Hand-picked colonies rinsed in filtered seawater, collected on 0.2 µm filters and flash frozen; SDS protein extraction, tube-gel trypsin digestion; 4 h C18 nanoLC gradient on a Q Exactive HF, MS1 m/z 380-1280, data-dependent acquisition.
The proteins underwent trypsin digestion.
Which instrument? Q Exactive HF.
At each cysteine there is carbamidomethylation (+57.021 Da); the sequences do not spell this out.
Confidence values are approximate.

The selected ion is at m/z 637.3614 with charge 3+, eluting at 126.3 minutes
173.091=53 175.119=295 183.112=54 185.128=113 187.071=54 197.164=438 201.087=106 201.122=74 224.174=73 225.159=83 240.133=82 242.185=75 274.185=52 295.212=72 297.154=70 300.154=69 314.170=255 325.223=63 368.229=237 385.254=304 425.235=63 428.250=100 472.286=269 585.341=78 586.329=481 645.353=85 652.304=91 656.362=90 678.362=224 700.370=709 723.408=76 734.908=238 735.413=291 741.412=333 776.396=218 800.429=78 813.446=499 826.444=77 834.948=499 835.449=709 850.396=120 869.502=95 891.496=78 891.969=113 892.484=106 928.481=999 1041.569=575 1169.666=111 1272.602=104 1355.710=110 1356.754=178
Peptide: KLGE(me)IGEKLDLNNSPLR, highly likely
PTMs: methylation on E4
Elemental formula: C83H144N24O27
Calculated mass: 1909.0633 Da
Precursor mass error: -0.5 ppm
Share of listed intensity explained: 79%
Cleavages seen: 13 of 16
Observed mass: 1909.062 Da
Order not shown by the fragments: G3-E4, G6-E7, P15-L16
Assignments:
internal GE(me)-CO: 173.09
y1: 175.12
internal GE: 187.07
internal GE(me): 201.09
b2-H2O: 224.17
b2-NH3: 225.16
b2: 242.19
internal IGE: 300.15
internal LGE(me): 314.17
y3-NH3: 368.23
y3: 385.25
b4-NH3: 425.24
internal IGEK: 428.25
y4: 472.29
y10++: 585.34
y5: 586.33
y12++: 678.36
y6: 700.37
b7-H2O: 723.41
y13++: 734.91
y13++ 13C: 735.41
b7: 741.41
y7: 813.45
y15-NH3++: 826.44
y15++: 834.95
y15++ 13C: 835.45
b8: 869.50
y16++: 891.50
y8: 928.48
y9: 1041.57
y10: 1169.67
y12: 1355.71